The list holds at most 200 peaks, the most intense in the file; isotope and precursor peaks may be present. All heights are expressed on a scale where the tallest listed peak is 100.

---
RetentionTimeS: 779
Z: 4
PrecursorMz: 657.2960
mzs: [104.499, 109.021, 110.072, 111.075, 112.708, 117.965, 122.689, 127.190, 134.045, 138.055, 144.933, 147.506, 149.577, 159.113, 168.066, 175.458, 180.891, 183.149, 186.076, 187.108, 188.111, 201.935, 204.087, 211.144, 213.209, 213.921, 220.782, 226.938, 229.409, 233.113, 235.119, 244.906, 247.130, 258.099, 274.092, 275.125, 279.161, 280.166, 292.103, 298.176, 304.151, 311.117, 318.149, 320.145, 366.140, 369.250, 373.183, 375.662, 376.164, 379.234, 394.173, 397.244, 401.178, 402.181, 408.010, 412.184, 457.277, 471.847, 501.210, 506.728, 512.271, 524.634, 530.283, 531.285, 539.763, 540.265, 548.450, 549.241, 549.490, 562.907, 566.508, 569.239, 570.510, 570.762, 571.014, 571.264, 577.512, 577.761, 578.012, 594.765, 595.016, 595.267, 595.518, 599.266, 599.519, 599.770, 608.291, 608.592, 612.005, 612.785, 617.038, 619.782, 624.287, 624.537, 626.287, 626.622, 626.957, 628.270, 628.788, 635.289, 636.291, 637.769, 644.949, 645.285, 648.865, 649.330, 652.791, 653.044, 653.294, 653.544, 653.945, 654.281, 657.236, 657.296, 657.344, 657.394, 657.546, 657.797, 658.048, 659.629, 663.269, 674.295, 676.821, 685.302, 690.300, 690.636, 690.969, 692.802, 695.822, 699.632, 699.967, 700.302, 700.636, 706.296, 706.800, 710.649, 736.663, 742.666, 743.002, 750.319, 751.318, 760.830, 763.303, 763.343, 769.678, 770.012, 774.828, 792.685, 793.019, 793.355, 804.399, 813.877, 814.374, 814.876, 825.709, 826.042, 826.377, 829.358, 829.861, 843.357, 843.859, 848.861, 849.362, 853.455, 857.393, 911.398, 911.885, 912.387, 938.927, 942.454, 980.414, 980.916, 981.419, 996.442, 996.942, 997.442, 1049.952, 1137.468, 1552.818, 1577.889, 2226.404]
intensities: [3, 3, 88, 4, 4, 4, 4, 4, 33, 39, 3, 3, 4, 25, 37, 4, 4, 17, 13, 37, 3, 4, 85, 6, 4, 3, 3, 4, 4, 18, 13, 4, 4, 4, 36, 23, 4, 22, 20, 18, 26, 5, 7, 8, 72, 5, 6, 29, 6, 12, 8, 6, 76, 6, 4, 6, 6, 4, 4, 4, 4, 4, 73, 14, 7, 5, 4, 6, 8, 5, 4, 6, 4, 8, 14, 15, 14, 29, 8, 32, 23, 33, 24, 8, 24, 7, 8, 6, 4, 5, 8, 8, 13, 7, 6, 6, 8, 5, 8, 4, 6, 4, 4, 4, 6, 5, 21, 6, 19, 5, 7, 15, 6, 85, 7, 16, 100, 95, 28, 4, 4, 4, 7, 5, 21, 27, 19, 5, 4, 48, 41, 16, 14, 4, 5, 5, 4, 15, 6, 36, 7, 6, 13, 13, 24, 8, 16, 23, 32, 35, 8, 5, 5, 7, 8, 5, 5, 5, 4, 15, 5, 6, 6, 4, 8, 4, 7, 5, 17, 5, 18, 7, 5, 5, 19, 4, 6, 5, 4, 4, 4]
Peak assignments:
ion	m/z
imm H	110.072
imm H+i	111.075
y1	134.045
y2	233.113
int PLS-H2O	280.166
int PLS	298.176
b5²⁺	318.149
y3	320.145
a3	373.183
b6²⁺	375.662
b6²⁺+i	376.164
int PLSV	397.244
b3	401.178
b3+i	402.181
int HHH	412.184
y5-H2O	512.271
y5	530.283
y5+i	531.285
y9²⁺	539.763
y9²⁺+i	540.265
int HHHH	549.241
b9²⁺	569.239
y10²⁺	608.291
y15³⁺	626.287
y15³⁺+i	626.622
y15³⁺+2i	626.957
b5	635.289
b10²⁺	637.769
y6-H2O	649.330
precursor-H2O⁴⁺	652.791
precursor-NH3⁴⁺	653.044
b15³⁺	653.945
b15³⁺+i	654.281
precursor⁴⁺	657.296
precursor⁴⁺+i	657.546
precursor⁴⁺+2i	657.797
precursor⁴⁺+3i	658.048
y11²⁺	676.821
b16³⁺	699.632
b16³⁺+i	699.967
b16³⁺+2i	700.302
b16³⁺+3i	700.636
b11²⁺	706.296
b11²⁺+i	706.800
y18³⁺	742.666
y18³⁺+i	743.002
b6	750.319
b6+i	751.318
b18³⁺	769.678
b18³⁺+i	770.012
b12²⁺	774.828
y7	804.399
y13²⁺	813.877
y13²⁺+i	814.374
y13²⁺+2i	814.876
b13²⁺	843.357
b13²⁺+i	843.859
y14²⁺	857.393
b14²⁺	911.885
b14²⁺+i	912.387
y15²⁺	938.927
b15²⁺	980.414
b15²⁺+i	980.916
b15²⁺+2i	981.419
y16²⁺	996.442
b9	1137.468
Call: DREPHDYSHHHHHHHHPLSVD (high, 99%)
Mods: none | Formula: C113H152N42O33 | Mass error: +1.6 ppm | Intensity explained: 48% | Backbone bonds with an ion: 16 of 20

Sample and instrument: Organism: Homo sapiens. Fragmentation technique: HCD.